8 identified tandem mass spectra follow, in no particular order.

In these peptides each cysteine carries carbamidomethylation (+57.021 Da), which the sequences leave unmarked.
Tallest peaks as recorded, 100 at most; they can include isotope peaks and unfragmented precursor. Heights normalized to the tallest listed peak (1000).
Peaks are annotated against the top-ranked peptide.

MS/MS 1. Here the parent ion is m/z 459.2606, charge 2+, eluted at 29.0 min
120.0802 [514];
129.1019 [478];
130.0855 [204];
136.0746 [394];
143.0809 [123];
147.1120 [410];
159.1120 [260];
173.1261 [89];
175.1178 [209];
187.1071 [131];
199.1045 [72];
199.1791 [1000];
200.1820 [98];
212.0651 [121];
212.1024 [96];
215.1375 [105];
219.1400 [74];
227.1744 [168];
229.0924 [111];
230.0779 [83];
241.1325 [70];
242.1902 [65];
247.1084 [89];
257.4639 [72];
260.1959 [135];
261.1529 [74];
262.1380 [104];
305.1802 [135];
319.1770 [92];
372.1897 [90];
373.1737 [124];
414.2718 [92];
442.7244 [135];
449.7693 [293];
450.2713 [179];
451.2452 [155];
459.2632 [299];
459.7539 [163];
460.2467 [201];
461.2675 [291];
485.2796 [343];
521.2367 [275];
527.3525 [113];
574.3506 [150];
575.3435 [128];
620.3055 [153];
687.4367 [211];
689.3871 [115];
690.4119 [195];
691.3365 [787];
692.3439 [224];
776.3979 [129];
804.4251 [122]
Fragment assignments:
129.10,y1-18
130.09,y1-17
147.11,y1
199.18,a2
200.18,a2 M+1
227.17,b2
262.14,y2
372.19,y3-18
373.17,y3-17
521.24,y4
620.31,y5
691.34,y6
692.34,y6 M+1
804.43,y7
Proposed peptides:
- LIAVMQDK [very strong]

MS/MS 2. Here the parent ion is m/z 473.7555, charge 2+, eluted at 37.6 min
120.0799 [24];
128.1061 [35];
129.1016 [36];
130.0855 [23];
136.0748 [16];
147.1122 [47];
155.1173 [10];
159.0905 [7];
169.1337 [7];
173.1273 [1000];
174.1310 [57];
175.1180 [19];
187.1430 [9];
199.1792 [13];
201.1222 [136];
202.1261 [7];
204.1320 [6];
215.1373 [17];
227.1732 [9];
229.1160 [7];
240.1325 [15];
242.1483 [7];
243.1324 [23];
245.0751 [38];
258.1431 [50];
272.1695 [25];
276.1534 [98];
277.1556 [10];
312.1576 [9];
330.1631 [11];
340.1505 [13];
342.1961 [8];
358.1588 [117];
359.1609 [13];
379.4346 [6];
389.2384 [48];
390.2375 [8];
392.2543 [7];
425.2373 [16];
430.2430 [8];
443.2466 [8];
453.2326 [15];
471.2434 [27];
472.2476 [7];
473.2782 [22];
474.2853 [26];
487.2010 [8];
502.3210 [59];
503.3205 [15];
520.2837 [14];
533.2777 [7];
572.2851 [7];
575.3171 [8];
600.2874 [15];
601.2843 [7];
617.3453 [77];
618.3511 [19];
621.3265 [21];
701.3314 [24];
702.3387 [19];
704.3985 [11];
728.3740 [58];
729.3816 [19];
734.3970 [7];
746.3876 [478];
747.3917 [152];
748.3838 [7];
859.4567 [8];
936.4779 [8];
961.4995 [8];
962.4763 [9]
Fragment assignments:
129.10,y1-18
130.09,y1-17
147.11,y1
173.13,a2
174.13,a2 M+1
199.18,int LI-28
201.12,b2
202.13,b2 M+1
215.14,int IE-28
227.17,int LI
229.12,int DL
243.13,int IE
245.08,int ED
258.14,y2-18
276.15,y2
277.16,y2 M+1
312.16,b3-18
330.16,b3
340.15,int IED-18
358.16,int IED
359.16,int IED M+1
389.24,y3
430.24,y7^2
471.24,int IEDL
472.25,int IEDL M+1
502.32,y4
503.32,y4 M+1
617.35,y5
618.35,y5 M+1
728.37,y6-18
729.38,y6-18 M+1
746.39,y6
747.39,y6 M+1
Proposed peptides:
- SIEDLIEK [strong]

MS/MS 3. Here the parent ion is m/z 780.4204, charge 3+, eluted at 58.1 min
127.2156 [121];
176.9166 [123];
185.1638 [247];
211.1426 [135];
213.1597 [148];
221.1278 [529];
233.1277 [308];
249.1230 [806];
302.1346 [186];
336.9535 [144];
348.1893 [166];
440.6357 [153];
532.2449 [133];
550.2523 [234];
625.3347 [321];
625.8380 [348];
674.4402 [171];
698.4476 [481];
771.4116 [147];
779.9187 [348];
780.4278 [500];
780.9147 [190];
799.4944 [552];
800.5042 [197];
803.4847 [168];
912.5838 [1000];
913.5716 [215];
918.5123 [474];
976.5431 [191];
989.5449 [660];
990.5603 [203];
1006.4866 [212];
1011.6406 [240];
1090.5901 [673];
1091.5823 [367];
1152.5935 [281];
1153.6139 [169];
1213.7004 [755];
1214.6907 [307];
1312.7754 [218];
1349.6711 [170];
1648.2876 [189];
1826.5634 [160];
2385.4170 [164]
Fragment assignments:
185.16,a2
213.16,b2
625.33,y11^2
625.84,y11^2 M+1
674.44,y6
803.48,y7
918.51,y8
976.54,b9
989.54,y9
1090.59,b10
1152.59,y10
Proposed peptides:
- VISPHIVTENPYADEISTLLK [strong]

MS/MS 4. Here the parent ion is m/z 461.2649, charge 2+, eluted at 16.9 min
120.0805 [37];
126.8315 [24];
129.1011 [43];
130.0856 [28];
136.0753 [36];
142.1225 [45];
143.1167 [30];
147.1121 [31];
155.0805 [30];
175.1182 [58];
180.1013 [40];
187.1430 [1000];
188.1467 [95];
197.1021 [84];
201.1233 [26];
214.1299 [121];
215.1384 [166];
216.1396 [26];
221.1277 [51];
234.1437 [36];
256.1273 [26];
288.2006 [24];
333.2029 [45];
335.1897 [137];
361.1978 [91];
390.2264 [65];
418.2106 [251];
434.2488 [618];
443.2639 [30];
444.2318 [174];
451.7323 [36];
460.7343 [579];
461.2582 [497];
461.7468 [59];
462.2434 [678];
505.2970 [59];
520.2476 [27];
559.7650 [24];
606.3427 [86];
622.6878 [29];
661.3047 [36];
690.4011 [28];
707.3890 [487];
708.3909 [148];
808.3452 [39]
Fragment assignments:
129.10,y1-18
130.09,y1-17
147.11,y1
187.14,a2
188.15,a2 M+1
201.12,int VT
215.14,b2
216.14,b2 M+1
234.14,y2
335.19,y3
505.30,y5
606.34,y6
707.39,y7
708.39,y7 M+1
Proposed peptides:
- TITTAVTSK [very strong]

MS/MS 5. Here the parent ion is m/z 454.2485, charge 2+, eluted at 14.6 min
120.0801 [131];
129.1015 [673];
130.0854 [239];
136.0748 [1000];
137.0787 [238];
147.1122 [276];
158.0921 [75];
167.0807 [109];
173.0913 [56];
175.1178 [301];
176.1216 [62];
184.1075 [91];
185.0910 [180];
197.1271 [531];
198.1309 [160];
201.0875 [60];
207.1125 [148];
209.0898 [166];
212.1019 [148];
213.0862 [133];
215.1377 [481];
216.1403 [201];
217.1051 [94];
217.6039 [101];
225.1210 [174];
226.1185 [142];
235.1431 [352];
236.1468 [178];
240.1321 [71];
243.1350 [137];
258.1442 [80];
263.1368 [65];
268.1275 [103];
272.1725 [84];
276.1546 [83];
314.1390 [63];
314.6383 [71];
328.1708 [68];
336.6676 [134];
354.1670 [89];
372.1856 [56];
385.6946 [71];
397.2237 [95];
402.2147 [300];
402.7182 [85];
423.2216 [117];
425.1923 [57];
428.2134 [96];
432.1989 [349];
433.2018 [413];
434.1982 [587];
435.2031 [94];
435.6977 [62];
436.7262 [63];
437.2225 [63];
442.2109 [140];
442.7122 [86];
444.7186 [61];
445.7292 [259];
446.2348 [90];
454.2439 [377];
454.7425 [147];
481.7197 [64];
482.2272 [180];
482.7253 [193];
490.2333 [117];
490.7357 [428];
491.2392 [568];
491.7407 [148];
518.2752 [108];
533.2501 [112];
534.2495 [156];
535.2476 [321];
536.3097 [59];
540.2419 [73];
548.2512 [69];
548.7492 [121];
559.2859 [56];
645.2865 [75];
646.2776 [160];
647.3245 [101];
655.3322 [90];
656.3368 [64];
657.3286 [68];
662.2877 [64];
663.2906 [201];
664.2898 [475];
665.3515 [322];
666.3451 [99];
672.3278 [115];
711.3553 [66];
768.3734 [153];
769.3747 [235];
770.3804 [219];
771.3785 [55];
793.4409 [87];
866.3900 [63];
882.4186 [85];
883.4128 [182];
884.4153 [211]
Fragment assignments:
120.08,imm. F
129.10,y1-18
130.09,y1-17
147.11,y1
226.12,b2-17
243.14,b4^2
258.14,y2-18
276.15,y2
372.19,b3
397.22,y6^2
423.22,y3
445.73,parent-17^2
446.23,parent-17^2 M+1
454.24,parent^2
454.74,parent^2 M+1
536.31,y4
665.35,y5
793.44,y6
Proposed peptides:
- NKELFEK [strong]

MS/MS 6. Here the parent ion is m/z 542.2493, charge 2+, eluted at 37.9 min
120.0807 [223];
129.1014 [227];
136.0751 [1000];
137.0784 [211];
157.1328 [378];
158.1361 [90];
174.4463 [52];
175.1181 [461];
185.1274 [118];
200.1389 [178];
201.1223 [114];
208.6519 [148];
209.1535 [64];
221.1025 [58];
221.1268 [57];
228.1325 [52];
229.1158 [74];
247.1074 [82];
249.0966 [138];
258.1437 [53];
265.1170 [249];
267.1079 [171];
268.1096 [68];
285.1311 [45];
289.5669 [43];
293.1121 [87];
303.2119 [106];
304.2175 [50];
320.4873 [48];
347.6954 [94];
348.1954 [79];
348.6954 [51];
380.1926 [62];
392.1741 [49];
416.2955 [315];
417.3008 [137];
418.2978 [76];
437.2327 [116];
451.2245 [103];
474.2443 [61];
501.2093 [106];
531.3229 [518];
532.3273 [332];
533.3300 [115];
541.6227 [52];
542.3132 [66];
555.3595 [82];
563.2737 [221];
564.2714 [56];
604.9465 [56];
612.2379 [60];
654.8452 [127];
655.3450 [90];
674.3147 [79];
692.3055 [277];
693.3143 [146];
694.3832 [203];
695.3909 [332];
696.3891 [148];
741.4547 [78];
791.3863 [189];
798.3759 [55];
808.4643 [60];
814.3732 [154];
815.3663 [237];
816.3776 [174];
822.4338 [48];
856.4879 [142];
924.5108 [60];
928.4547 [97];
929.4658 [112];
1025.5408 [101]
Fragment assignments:
136.08,imm. Y
137.08,imm. Y M+1
175.12,y1
265.12,a2
293.11,b2
392.17,b3
563.27,y4
674.31,y5-18
791.39,y6
Proposed peptides:
- EYVEAMWR [strong]

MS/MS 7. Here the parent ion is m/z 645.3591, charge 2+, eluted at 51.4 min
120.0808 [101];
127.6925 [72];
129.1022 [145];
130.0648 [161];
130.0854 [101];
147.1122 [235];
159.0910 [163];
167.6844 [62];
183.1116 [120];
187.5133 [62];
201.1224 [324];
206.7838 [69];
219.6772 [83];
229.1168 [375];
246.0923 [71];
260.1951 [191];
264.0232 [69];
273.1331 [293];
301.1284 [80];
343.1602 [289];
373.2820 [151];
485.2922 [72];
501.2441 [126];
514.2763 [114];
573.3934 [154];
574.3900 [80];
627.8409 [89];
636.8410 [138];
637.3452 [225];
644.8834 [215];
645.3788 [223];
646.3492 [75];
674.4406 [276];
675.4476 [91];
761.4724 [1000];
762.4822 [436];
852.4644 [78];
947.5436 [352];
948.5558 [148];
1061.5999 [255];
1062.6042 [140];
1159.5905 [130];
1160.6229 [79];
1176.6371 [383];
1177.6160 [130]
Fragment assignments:
129.10,y1-18
130.09,y1-17
147.11,y1
159.09,imm. W
201.12,a2
229.12,b2
260.20,y2
273.13,int NW-28
301.13,int NW
343.16,b3
373.28,y3
573.39,y5
636.84,parent-17^2
674.44,y6
675.45,y6 M+1
761.47,y7
762.48,y7 M+1
947.54,y8
1061.60,y9
1062.60,y9 M+1
1159.59,y10-17
Proposed peptides:
- LDNWSTSLLLK [very strong]

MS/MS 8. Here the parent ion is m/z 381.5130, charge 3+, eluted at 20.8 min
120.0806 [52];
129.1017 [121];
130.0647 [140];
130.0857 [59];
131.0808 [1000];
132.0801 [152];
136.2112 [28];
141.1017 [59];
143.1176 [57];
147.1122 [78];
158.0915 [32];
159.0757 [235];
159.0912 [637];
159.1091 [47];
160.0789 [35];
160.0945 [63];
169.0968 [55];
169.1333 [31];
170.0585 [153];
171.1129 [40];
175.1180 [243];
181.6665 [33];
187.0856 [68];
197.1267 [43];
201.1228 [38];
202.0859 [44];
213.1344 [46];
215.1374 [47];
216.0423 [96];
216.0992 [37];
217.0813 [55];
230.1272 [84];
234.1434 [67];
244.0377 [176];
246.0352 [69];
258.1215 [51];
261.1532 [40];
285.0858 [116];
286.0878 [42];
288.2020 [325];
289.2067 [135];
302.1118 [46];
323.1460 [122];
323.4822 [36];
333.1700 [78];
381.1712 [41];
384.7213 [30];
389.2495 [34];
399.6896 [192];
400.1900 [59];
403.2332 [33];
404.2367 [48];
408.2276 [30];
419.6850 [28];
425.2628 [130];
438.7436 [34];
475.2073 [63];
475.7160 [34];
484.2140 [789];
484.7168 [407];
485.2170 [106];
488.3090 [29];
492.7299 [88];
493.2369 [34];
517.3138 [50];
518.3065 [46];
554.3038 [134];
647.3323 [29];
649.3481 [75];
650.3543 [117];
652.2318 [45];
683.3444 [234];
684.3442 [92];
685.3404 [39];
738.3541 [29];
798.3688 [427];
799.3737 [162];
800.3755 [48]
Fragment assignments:
131.08,a2
158.09,y1-17
159.08,b2
159.09,imm. W
160.08,b2 M+1
160.09,imm. W M+1
175.12,y1
213.13,y3^2
230.13,int AW-28
258.12,int AW
288.20,y2
289.21,y2 M+1
302.11,int WD
333.17,y5-18^2
399.69,y6^2
400.19,y6^2 M+1
425.26,y3
484.21,y7-17^2
484.72,y7-17^2 M+1
485.22,y7-17^2 M+2
492.73,y7^2
554.30,y4
683.34,y5
684.34,y5 M+1
798.37,y6
799.37,y6 M+1
800.38,y6 M+2
Proposed peptides:
- SAWDEEHIR [very strong]

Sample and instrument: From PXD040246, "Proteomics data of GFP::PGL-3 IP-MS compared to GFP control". The sample was taken from Caenorhabditis elegans. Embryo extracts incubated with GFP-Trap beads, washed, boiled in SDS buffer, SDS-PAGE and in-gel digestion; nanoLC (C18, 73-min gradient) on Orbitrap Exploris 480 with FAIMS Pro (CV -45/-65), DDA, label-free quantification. Recorded for this sample: material: embryos; treatment: heat stress (26 °C); extract: GFP-Trap immunoprecipitation. Digestion of the proteins employed trypsin. Mass spectrometer: Orbitrap Exploris 480. Fragmentation method: HCD.